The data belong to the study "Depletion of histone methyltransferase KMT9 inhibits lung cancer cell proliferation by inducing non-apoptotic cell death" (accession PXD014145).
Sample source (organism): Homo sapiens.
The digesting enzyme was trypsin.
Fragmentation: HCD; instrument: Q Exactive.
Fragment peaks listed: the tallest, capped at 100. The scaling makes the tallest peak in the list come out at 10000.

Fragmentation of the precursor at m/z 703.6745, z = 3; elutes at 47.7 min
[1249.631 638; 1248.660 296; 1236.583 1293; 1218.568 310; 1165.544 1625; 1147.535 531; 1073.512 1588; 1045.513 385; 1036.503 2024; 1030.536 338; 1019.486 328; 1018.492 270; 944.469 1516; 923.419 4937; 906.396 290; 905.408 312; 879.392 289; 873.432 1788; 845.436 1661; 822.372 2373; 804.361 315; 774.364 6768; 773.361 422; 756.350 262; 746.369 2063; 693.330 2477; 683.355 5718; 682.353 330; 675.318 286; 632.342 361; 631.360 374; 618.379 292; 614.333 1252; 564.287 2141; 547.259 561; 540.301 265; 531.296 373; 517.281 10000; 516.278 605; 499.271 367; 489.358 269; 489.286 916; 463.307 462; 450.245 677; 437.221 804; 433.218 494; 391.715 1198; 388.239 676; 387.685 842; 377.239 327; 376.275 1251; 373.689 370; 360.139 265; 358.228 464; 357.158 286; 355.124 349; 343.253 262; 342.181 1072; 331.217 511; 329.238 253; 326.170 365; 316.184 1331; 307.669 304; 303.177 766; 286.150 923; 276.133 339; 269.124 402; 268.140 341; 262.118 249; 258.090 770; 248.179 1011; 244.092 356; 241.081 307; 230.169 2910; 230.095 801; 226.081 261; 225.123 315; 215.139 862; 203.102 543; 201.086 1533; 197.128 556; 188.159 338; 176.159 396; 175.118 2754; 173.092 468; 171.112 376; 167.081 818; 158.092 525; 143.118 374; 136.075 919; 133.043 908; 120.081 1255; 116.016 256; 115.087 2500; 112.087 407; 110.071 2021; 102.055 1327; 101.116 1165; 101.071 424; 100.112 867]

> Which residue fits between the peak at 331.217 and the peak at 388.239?
Gap: 57.022 | Match: glycine (G) | Residue mass: 57.021

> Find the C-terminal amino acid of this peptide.
Arginine, written R.

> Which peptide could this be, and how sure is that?
(+229.16)-TGEPC(+57.02)VAELTEENFQR [0.99]

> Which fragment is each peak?
b3 at 517.281 | b5 at 774.364 | y7 at 923.419 | tag ion at 230.169 | y1 at 175.118 | y5 at 693.330 | y6 at 822.372 | y4 at 564.287 | a5 at 746.369 | y8 at 1036.503 | b6 at 873.432 | a6 at 845.436 | y9 at 1165.544 | b8 at 1073.512 | internal-AE at 201.086 | b7 at 944.469 | immonium E at 102.055 | y10 at 1236.583 | immonium F at 120.081 | b4 at 614.333 | y2-NH3 at 286.150 | a3 at 489.286 | immonium C(cam) at 133.043 | internal-LT at 215.139 | internal-PC(+57.02)-CO at 230.095 | internal-PC(+57.02) at 258.090 | y2 at 303.177 | y3 at 450.245 | b2 at 388.239 | y4-NH3 at 547.259 | internal-LT-H2O at 197.128 | y9-H2O at 1147.535 | y1-NH3 at 158.092 | b1 at 331.217 | y3-NH3 at 433.218 | internal-AE-CO at 173.092 | immonium Q at 101.071 | immonium R-NH3 at 112.087 | a8 at 1045.513 | internal-VA at 171.112 | internal-VA-CO at 143.118 | b3-H2O at 499.271 | internal-EN at 244.092 | internal-FQ at 276.133 | y6-H2O at 804.361 | y7-H2O at 905.408 | y10-H2O at 1218.568 | y7-NH3 at 906.396 | internal-PC(+57.02)V at 357.158 | y5-H2O at 675.318 | y8-H2O at 1018.492 | internal-TEE at 360.139 | b5-H2O at 756.350 | internal-EN-H2O at 226.081 | internal-NF at 262.118